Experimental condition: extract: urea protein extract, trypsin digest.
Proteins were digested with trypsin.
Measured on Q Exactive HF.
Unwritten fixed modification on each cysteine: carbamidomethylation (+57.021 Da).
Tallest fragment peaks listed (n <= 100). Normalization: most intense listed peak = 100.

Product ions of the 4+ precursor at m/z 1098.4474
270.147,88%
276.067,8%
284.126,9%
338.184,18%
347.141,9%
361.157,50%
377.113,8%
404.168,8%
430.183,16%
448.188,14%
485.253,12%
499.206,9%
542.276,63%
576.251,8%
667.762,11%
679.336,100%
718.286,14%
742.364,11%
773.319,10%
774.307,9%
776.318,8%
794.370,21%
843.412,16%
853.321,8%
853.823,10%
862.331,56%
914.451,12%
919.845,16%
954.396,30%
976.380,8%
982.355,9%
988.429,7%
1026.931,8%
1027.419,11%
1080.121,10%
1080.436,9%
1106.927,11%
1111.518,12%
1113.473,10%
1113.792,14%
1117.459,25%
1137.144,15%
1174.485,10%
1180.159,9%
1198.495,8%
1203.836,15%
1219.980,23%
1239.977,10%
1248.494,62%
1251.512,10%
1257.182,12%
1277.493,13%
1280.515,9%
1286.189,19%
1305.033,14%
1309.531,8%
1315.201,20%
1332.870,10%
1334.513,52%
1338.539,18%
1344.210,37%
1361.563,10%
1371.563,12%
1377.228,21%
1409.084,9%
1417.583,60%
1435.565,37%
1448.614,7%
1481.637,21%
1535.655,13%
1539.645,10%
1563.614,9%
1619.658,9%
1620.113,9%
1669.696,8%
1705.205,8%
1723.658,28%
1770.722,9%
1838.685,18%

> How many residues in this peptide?
Length: 37 residues.

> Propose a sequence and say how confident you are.
1. TCVSSSCAEATCDKPQIGPECTLDCQTGCYCDHGFYR (prob. 99%)

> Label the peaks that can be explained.
276.067 → internal-CD
284.126 → internal-GPE
338.184 → y2
347.141 → internal-CVS
361.157 → b3
377.113 → internal-TCD
430.183 → b4-H2O
448.188 → b4
485.253 → y3
542.276 → y4
667.762 → y10 2+
679.336 → y5
718.286 → y11 2+
794.370 → y6
853.321 → b8
853.823 → y13-NH3 2+
862.331 → y13 2+
919.845 → y14 2+
954.396 → y7
976.380 → y15 2+
1106.927 → y17 2+
1113.473 → y27 3+
1117.459 → y8
1137.144 → y28 3+
1180.159 → y29 3+
1203.836 → y30 3+
1219.980 → y19 2+
1239.977 → y20-NH3 2+
1248.494 → y20 2+
1257.182 → y31 3+
1277.493 → y9
1286.189 → y32 3+
1305.033 → y21 2+
1315.201 → y33 3+
1334.513 → y10
1344.210 → y34 3+
1377.228 → y35 3+
1409.084 → y23-NH3 2+
1417.583 → y23 2+
1435.565 → y11
1481.637 → y24 2+
1563.614 → y12
1669.696 → y27 2+
1705.205 → y28 2+
1723.658 → y13
1838.685 → y14

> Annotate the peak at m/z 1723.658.
The ion y13 accounts for m/z 1723.658: the last 13 residues (CQTGCYCDHGFYR), charge 1+.

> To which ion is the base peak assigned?
m/z 679.336 is assigned as y5, that is, the last 5 residues (HGFYR), charge 1+.